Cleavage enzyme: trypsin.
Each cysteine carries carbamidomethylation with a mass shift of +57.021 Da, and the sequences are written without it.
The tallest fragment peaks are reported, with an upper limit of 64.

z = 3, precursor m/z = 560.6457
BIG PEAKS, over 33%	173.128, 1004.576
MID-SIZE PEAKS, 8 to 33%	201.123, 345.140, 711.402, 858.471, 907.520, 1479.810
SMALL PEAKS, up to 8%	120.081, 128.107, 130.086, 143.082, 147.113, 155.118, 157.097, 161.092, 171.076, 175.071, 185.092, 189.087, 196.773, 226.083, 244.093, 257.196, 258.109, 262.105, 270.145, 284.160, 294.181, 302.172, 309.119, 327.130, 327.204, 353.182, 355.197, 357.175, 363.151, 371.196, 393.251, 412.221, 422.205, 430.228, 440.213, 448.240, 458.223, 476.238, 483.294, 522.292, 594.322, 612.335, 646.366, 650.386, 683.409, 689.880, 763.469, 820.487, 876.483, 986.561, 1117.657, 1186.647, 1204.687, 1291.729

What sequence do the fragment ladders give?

The precursor at m/z 560.6457 with charge 3+ has a neutral mass of 1678.915 Da.

The y ions, taken from the C-terminus, build up from water plus a proton (19.018):
y1 147.113: +128.095 = K
y2 294.181: +147.068 = F
y3 393.251: +99.070 = V
y4 522.292: +129.041 = E
y5 650.386: +128.094 = K
y6 763.469: +113.083 = L/I
y7 820.487: +57.018 = G
y8 907.520: +87.033 = S
y9 1004.576: +97.056 = P
y10 1117.657: +113.081 = L/I
y11 1204.687: +87.030 = S
y12 1291.729: +87.042 = S
y14 1479.810: +188.081 = perhaps G + M, or S + T (order unknown)
Spacing between the final y ion and MH+: 200.11 = perhaps L/I + S, or T + V (order unknown)

b ions in order from the N-terminus, measured from a proton (1.007):
b2 201.123: +200.116 = perhaps L/I + S, or T + V (order unknown)
b3 302.172: +101.049 = T
b5 476.238: +174.066 = a gap consistent with S + S

The complement of y 1291.729 lies 87.03 from b 302.172: S

From these steps alone: {200.116}TSSSLPSGLKEVFK. Read L as L or I.

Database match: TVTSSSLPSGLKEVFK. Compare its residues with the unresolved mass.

200.116 = TV (calculated 200.116)
The peptide's calculated mass is 1678.914 Da.

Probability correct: 99%
Labelled peaks: immonium F = 120.081; y1-NH3 = 130.086; y1 = 147.113; int(PS-CO) = 157.097; int(TS-CO) = 161.092; int(TS-H2O) = 171.076; a2 = 173.128; int(SS) = 175.071; int(PS) = 185.092; int(TS) = 189.087; b2 = 201.123; int(SSS-H2O) = 244.093; int(SSS) = 262.105; b3-H2O = 284.160; y2 = 294.181; b3 = 302.172; int(LPSG) = 355.197; int(TSSS) = 363.151; b4-H2O = 371.196; y3 = 393.251; a5 = 448.240; b5-H2O = 458.223; b5 = 476.238; int(PSGLK) = 483.294; y4 = 522.292; int(PSGLKE) = 612.335; y12(2+) = 646.366; y5 = 650.386; y13(2+) = 689.880; y6 = 763.469; y7 = 820.487; y8 = 907.520; y9-H2O = 986.561; y9 = 1004.576; y10 = 1117.657; y11 = 1204.687; y12 = 1291.729; y14 = 1479.810